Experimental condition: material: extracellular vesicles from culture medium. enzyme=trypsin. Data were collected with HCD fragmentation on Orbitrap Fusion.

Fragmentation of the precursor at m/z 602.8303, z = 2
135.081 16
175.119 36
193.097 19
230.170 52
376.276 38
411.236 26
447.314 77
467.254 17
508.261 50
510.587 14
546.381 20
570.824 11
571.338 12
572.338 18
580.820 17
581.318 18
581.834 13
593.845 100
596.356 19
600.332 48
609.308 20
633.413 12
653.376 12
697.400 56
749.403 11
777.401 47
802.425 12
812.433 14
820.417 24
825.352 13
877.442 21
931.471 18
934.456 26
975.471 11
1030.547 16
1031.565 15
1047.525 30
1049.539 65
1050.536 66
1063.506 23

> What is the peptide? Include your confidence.
[TMT6plex]-YDTPAPGVR
Estimated confidence: near certain, 99%

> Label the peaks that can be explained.
175.119	y1
596.356	y6
697.400	y7
812.433	y8
508.261	b2
609.308	b3
777.401	b5
931.471	b7
1030.547	b8
411.236	y4-NH3
581.318	a3
749.403	a5
230.170	whole tag